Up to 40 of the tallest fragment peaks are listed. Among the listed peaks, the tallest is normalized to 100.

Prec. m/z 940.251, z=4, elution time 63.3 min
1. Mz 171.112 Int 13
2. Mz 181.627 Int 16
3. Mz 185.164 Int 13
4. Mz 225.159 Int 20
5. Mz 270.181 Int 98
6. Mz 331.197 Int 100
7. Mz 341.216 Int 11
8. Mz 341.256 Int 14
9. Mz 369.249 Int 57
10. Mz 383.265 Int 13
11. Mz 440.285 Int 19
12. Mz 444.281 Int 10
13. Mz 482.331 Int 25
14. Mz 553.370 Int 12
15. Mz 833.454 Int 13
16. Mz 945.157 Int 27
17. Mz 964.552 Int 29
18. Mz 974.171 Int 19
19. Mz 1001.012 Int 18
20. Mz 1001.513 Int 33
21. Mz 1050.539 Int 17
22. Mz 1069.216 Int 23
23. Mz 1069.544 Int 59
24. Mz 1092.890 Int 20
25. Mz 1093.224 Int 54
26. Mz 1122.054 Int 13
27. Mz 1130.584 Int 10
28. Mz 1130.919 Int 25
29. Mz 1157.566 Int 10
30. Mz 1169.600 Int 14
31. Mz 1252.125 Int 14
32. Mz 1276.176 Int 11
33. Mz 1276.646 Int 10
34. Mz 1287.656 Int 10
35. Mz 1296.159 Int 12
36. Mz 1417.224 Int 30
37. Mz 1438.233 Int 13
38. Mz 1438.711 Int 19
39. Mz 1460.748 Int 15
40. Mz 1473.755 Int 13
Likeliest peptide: GLVVIAGDISPADVISHIPVLC(cam)EDHSVPYIFIPSK (90%)
Modified residues: carbamidomethylation on C22; Formula: C173H273N41O50S; Matched intensity: 76%; Backbone bonds with an ion: 12 of 34; From protein: H/ACA ribonucleoprotein complex subunit NHP2 (NHP2, P32495); Location: 73-107; Organism: Saccharomyces cerevisiae; Precursor neutral mass: 3756.975 Da
Fragment matches:
* 171.112 = b2
* 270.181 = b3
* 331.197 = y3
* 341.216 = int(VIAG)
* 341.256 = a4
* 369.249 = b4
* 383.265 = int(VVIA)
* 444.281 = y4
* 482.331 = b5
* 553.370 = b6
* 945.157 = y25+++
* 964.552 = y8
* 974.171 = y26+++
* 1001.012 = y17++
* 1001.513 = y17++ M+1
* 1069.216 = y29+++
* 1069.544 = y29+++ M+1
* 1092.890 = y30+++
* 1093.224 = y30+++ M+1
* 1130.584 = y31+++
* 1130.919 = y31+++ M+1
* 1169.600 = y20++
* 1417.224 = y25++
* 1460.748 = y26++

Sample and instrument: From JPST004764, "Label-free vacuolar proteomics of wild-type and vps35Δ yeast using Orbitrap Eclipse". Origin (species): Saccharomyces cerevisiae. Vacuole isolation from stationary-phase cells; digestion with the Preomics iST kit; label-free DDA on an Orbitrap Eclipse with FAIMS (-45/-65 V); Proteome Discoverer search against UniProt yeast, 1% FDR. The sample: strain: BY4741; material: isolated vacuoles; genotype: vps35 deletion; time: stationary phase. Protein cleavage by trypsin. The measurements used Orbitrap Eclipse as the mass spectrometer and HCD for fragmentation.